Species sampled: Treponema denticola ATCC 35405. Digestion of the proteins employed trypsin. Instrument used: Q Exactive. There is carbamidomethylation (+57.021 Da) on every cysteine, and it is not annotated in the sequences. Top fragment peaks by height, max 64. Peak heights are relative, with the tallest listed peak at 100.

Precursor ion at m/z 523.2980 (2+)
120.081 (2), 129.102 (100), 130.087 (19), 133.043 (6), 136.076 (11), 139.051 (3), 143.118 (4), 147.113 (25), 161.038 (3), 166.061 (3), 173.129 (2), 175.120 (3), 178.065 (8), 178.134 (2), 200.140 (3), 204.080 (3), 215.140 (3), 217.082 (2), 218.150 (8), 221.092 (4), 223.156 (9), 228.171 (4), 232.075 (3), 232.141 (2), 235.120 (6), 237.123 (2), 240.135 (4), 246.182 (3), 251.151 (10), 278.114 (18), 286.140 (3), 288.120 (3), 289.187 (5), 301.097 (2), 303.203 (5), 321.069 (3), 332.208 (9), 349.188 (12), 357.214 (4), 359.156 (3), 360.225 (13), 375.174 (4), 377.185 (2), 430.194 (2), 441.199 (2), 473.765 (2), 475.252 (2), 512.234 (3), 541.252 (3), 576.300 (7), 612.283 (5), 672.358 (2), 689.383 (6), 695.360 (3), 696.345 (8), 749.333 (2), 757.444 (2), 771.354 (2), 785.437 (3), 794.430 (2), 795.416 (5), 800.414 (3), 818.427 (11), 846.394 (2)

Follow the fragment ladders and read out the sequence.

Since the precursor at m/z 523.2980 has charge 2+, its neutral mass is 1044.581 Da.

The y series is read from the C-terminus and starts from water plus a proton (19.018):
y1 147.113: +128.095 = K
y2 218.150: +71.037 = A
y3 289.187: +71.037 = A
y4 360.225: +71.038 = A
y5 475.252: +115.027 = D
y6 576.300: +101.048 = T
y7 689.383: +113.083 = L/I
y8 818.427: +129.044 = E
From the end of the y ladder to the whole peptide (MH+): 227.16 = possibly K + V (order not shown)

b ladder (N-terminus first), start = proton (1.007):
b2 228.171: +227.164 = possibly K + V (order not shown)
b3 357.214: +129.043 = E

These singly charged ions give only part of the sequence: [227.164]ELTDAAAK. I and L are not distinguished.

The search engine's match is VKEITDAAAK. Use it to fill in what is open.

- VK: calculated 227.163, observed 227.164
Whole peptide: calculated 1044.582 Da, measured 1044.581.

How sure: near certain
Interpreted peaks: y1 147.11, y2 218.15, y3 289.19, y4 360.23, y5 475.25, y6 576.30, y7 689.38, y8 818.43, y9^2 473.77, b2 228.17, b3 357.21, y1-H2O 129.10, y1-NH3 130.09, y2-H2O 200.14, y7-NH3 672.36, y8-H2O 800.41, int TDA 288.12, int TDAA 359.16